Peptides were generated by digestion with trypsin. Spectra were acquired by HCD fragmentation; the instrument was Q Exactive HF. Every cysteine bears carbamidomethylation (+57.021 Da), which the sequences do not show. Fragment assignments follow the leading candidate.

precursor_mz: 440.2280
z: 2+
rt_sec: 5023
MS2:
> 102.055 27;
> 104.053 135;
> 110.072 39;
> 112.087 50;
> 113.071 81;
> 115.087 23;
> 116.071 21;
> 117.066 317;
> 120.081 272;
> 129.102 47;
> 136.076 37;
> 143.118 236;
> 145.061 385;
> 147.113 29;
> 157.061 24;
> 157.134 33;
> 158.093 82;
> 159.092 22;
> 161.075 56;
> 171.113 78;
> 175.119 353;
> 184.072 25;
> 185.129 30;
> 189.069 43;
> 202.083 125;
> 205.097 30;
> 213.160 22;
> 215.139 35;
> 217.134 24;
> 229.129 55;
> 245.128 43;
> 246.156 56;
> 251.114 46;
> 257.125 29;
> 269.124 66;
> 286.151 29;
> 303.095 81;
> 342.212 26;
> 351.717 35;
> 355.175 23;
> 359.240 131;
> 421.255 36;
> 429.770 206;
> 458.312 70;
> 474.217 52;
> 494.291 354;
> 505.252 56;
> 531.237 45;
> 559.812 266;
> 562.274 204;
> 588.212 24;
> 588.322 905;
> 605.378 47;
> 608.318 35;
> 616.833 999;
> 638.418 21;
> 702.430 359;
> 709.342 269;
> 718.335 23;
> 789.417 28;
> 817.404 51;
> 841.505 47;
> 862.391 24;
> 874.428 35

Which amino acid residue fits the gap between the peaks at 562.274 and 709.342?
It works out to 147.068, which fits phenylalanine (F) (residue mass 147.068).

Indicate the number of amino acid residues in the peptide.
Number of residues: 8.

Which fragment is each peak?
175.12 → y1 +R
505.25 → y4 +GWS
562.27 → y5 +G
709.34 → y6 +F
355.18 → y6^2
171.11 → b2 +AV
158.09 → y1-NH3
245.13 → y2-NH3
143.12 → a2
112.09 → R-NH3 immonium
120.08 → F immonium
159.09 → W immonium

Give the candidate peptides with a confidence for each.
1) AVFGGWSR 0.99
Probable co-eluting peptide: SGGMERPFVLAR (3+), giving b2 145.06, b3 202.08, y2 246.16, y3 359.24, y4 458.31, y5 605.38, y6 702.43, b8 862.39